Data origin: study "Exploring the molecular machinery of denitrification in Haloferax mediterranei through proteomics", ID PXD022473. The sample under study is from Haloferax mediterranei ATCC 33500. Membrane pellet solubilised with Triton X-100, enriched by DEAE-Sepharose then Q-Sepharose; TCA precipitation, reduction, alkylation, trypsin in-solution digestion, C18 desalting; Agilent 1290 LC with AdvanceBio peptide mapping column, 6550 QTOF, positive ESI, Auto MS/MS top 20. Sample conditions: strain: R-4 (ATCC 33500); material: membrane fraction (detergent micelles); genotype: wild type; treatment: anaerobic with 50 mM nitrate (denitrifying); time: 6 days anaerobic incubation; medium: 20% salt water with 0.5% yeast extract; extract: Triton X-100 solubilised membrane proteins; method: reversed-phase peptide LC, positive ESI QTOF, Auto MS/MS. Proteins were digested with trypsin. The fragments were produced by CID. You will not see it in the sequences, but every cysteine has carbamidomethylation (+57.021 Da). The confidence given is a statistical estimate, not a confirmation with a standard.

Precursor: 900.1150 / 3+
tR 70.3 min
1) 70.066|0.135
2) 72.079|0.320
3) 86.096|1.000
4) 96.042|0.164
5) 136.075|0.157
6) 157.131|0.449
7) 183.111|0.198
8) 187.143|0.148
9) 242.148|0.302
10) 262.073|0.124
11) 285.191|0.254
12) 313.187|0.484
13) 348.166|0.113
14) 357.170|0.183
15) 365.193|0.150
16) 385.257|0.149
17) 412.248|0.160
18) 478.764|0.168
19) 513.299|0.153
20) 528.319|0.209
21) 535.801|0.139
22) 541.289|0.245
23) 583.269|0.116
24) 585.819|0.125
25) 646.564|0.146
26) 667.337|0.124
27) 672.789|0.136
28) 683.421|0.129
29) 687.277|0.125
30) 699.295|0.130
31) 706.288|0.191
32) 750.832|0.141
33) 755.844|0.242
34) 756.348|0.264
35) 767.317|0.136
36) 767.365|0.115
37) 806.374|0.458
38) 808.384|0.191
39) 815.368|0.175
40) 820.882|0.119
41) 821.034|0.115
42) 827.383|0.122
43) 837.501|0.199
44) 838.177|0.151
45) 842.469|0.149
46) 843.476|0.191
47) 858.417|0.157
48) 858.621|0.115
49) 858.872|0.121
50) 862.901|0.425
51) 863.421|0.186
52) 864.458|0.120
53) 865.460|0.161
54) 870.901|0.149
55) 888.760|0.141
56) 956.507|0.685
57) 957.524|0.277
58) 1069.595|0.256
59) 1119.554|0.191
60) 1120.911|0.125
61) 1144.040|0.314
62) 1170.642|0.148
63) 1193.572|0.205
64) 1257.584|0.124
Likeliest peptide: LAGAVEGDEHVGETYTIGGPENLTLR
Certainty: good, 90%
Modifications: none | Formula: C116H184N32O42 | Calculated monoisotopic mass: 2697.3246 Da | Bond coverage: 9 of 25 | Species: Haloferax mediterranei | Neutral mass: 2697.323 Da
Labelled peaks:
* 842.469 = y7
* 956.507 = y9 +GG
* 478.764 = y9^2
* 1069.595 = y10 +I
* 1170.642 = y11 +T
* 585.819 = y11^2
* 1144.040 = y21^2
* 1193.572 = y22^2 +V
* 1257.584 = y24^2 +GA
* 242.148 = b3 +LAG
* 313.187 = b4 +A
* 412.248 = b5 +V
* 541.289 = b6 +E
* 815.368 = b16^2
* 755.844 = b15-H2O^2
* 806.374 = b16-H2O^2
* 862.901 = b17-H2O^2
* 157.131 = a2
* 285.191 = a4
* 513.299 = a6
* 70.066 = imm P
* 72.079 = imm V
* 86.096 = imm L/I
* 136.075 = imm Y
* 756.348 = b15-H2O^2 M+1